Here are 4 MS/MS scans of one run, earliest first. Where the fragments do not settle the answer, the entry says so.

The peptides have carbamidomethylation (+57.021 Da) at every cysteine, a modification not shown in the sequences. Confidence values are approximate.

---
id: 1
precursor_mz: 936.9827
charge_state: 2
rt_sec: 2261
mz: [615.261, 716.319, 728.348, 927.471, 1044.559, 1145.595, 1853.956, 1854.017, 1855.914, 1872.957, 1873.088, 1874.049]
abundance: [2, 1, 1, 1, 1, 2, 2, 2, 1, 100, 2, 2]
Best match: ALDEGEITPSRLEESVK 60%
Explained peaks:
b6 615.26
b7 728.35
y9 1044.56
y10 1145.60
p 1872.96

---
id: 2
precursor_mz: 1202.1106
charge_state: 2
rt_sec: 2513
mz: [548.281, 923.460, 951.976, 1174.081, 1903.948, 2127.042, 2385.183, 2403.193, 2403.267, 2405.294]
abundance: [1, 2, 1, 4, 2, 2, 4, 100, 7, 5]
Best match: IYSHPQALAQSFHFLDTHYK 60%
Explained peaks:
y4 548.28
y7 923.46
y16^2+ 951.98
y18 2127.04
p 2403.19

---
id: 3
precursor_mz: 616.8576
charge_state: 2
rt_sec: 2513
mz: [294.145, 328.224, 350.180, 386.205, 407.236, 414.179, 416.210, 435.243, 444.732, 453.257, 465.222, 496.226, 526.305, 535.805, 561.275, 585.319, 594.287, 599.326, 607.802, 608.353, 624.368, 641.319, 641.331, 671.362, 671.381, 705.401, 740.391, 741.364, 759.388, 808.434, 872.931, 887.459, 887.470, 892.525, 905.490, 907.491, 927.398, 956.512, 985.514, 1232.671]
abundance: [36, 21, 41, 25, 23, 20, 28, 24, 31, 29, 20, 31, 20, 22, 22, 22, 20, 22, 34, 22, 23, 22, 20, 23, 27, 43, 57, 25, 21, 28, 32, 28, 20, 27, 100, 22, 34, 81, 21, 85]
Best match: TILPHFYTLK 90%
Formula: C61H93N13O14; Calculated mass: 1231.6965 Da
Explained peaks:
b3 328.22
y7-NH3^2+ 444.73
p-NH3^2+ 608.35
y5 671.38
y6 808.43
y7-H2O 887.47
y7 905.49

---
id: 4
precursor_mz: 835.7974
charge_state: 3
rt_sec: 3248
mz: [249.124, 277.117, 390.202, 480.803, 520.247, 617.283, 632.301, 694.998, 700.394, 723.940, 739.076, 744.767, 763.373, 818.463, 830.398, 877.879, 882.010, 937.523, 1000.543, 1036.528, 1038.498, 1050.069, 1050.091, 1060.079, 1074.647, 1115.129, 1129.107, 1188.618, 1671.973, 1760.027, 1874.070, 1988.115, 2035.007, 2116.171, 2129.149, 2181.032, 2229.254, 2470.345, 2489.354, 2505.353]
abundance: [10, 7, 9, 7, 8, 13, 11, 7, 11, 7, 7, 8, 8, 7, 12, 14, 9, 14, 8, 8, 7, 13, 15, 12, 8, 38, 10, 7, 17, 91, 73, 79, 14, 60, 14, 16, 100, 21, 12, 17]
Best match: EFLQNNPSEFILLSIKKEDLK 90%
Formula: C115H185N27O35; Calculated mass: 2504.3526 Da
Explained peaks:
a2 249.12
b2 277.12
b3 390.20
b5 632.30
y18-NH3^2+ 1050.07
y19^2+ 1115.13
y15 1760.03
y16 1874.07
y17 1988.12
y18 2116.17
y19 2229.25
p 2505.35

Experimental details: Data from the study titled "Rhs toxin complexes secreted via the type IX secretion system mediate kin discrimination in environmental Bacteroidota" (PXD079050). The sample derives from Chryseobacterium nematophagum. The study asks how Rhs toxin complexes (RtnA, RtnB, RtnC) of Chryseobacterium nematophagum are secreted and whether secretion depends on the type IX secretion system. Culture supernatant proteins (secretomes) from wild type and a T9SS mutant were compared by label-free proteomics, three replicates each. Sample details: material: culture supernatant (secreted proteins); genotype: wild type; time: overnight culture; extract: TCA precipitation. Cleavage enzyme: trypsin. Note that the instrument was timsTOF HT.